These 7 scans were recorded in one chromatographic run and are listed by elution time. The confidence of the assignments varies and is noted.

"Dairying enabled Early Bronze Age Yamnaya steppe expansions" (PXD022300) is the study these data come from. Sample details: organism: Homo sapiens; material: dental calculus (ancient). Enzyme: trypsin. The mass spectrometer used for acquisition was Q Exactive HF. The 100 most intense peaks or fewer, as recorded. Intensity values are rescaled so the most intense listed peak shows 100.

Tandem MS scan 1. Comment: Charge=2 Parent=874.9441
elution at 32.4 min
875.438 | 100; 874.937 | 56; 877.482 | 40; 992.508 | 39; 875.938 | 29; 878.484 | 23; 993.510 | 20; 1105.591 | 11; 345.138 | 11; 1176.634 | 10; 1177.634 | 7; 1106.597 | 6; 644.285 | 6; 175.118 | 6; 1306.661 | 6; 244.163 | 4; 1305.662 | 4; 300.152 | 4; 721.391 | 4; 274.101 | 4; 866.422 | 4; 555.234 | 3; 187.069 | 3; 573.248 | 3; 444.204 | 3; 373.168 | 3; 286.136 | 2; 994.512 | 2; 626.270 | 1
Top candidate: ASGEVEAIDGVTGRYPK
Confidence: 0.99
Modified residues: none | Explained intensity: 99%
Fragment assignments: int GE 187.069, y2 244.163, int SGE 274.101, int GEV 286.136, int VEA 300.152, b4 345.138, int SGEV 373.168, b5 444.204, b6-H2O 555.234, b6 573.248, b7-H2O 626.270, b7 644.285, y6 721.391, parent-NH3^2+ 866.422, parent^2+ 874.937, parent^2+ M+1 875.438, parent^2+ M+2 875.938, y8 877.482, y8 M+1 878.484, y9 992.508, y9 M+1 993.510, y9 M+2 994.512, y10 1105.591, y10 M+1 1106.597, y11 1176.634, y11 M+1 1177.634, y12 1305.662, y12 M+1 1306.661

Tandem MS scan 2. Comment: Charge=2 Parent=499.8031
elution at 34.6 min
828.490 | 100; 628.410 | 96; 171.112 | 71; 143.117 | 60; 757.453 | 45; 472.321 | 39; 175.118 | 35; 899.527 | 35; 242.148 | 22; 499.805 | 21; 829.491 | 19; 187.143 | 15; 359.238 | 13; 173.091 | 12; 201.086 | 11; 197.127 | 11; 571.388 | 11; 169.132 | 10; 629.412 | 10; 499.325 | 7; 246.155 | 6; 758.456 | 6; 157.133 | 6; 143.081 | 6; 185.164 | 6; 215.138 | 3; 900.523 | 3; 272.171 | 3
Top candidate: VAAEGVILAR
Confidence: 0.99
Modified residues: none | Explained intensity: 88%
Fragment assignments: int AA 143.081, a2 143.117, b2 171.112, int AE-CO 173.091, y1 175.118, int AE 201.086, b3 242.148, y2 246.155, y3 359.238, y4 472.321, y5 571.388, y6 628.410, y6 M+1 629.412, y7 757.453, y7 M+1 758.456, y8 828.490, y8 M+1 829.491, y9 899.527, y9 M+1 900.523

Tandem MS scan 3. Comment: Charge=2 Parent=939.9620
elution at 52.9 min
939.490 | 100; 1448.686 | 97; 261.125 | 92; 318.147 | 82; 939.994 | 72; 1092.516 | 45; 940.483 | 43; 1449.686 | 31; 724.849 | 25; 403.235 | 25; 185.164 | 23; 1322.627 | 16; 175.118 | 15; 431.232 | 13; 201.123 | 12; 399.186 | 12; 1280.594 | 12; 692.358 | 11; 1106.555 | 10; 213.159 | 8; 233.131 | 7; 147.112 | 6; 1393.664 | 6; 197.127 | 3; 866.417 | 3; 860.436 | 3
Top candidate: M(+15.99)LGLPASTPEEGVEAYAK
Confidence: 0.90
Modified residues: oxidation on M1 | Explained intensity: 59%
Fragment assignments: y1 147.112, b2-CH4SO 197.127, y2-NH3 201.123, a2 233.131, b2 261.125, b3 318.147, a4 403.235, b4 431.232, y14^2+ 724.849, y8 866.417, y10 1092.516, y12 1280.594, y14 1448.686, y14 M+1 1449.686

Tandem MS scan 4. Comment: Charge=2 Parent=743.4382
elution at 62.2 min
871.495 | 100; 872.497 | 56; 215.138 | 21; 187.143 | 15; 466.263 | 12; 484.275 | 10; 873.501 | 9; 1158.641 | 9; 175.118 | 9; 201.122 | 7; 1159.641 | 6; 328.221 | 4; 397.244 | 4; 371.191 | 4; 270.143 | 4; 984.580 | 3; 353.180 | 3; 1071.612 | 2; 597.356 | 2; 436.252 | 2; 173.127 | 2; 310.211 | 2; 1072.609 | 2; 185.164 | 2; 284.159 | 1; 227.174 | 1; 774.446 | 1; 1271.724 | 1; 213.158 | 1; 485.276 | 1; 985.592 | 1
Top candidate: TLLSSIPGAAVTSLR
Confidence: 0.45
Other possibilities: TLLSSIPGAAVTSIR, 0.45
Mass alone cannot separate the I and L versions.
Fragment assignments (first sequence): int LS-CO 173.127, y1 175.118, a2 187.143, int LS 201.122, b2 215.138, int LL 227.174, b3-H2O 310.211, b3 328.221, b4-H2O 397.244, y9^2+ 436.252, b5-H2O 484.275, b5-H2O M+1 485.276, b6-H2O 597.356, y8 774.446, y9 871.495, y9 M+1 872.497, y9 M+2 873.501, y10 984.580, y10 M+1 985.592, y11 1071.612, y11 M+1 1072.609, y12 1158.641, y12 M+1 1159.641, y13 1271.724

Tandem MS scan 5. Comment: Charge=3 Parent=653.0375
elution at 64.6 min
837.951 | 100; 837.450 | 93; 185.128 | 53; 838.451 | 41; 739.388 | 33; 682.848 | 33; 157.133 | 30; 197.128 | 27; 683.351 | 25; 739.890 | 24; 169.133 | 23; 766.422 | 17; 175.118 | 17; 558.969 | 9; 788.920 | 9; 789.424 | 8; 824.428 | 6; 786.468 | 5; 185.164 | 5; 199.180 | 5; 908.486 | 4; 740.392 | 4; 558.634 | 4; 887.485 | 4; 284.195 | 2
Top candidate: AIVPVLPTREDFPYAIR
Confidence: 0.45
Other possibilities: ALVPVLPTREDFPYAIR, 0.45
Mass alone cannot separate the I and L versions.
Fragment assignments (first sequence): a2 157.133, int VP-CO 169.133, y1 175.118, b2 185.128, int VP 197.128, b3 284.195, y14^3+ 558.634, y11^2+ 682.848, y11^2+ M+1 683.351, y12^2+ 739.388, y12^2+ M+1 739.890, y12^2+ M+2 740.392, y6 766.422, y13^2+ 788.920, y13^2+ M+1 789.424, y14^2+ 837.450, y14^2+ M+1 837.951, y14^2+ M+2 838.451

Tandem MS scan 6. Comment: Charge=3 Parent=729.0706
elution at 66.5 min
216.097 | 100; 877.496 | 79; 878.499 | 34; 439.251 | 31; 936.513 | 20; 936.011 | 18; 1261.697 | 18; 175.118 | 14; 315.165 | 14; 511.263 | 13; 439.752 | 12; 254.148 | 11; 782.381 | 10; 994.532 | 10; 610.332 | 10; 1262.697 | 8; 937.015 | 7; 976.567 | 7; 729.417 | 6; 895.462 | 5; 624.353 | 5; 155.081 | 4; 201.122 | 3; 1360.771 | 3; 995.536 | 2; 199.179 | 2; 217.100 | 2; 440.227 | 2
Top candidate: TNVPGVWAVGDIVPGVQLAHR
Confidence: 0.90
Modified residues: none | Explained intensity: 92%
Fragment assignments: int PG 155.081, y1 175.118, b2 216.097, b2 M+1 217.100, int VPG 254.148, b3 315.165, y8^2+ 439.251, y8^2+ M+1 439.752, int PGVW 440.227, int PGVWA 511.263, int PGVWAV 610.332, y5 624.353, y8 877.496, y8 M+1 878.499, y18^2+ 936.011, y18^2+ M+1 936.513, y18^2+ M+2 937.015, y9 976.567, y12 1261.697, y12 M+1 1262.697, y13 1360.771

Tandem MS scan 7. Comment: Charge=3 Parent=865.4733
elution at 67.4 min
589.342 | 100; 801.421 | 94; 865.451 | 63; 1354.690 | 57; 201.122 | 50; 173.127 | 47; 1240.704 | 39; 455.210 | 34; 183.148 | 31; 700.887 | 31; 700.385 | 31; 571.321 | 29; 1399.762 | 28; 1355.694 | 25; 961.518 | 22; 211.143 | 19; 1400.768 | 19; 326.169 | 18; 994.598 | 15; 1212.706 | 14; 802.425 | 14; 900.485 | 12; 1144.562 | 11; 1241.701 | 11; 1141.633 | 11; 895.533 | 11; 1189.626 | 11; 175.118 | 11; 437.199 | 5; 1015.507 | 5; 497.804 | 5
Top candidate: VSLRAPLTGVM(+15.99)VPIEDVPDPVFAR
Confidence: 0.90
Modified residues: oxidation on M11 | Explained intensity: 74%
Fragment assignments: int SL-CO 173.127, y1 175.118, int PL-CO 183.148, int SL 201.122, int PL 211.143, int PIED 455.210, b10^2+ 497.804, b11^2+ 571.321, y5 589.342, y7 801.421, y7 M+1 802.425, b9 895.533, y8 900.485, b10 994.598, y9 1015.507, b11 1141.633, y10 1144.562, a12 1212.706, b12 1240.704, b12 M+1 1241.701, y12 1354.690, y12 M+1 1355.694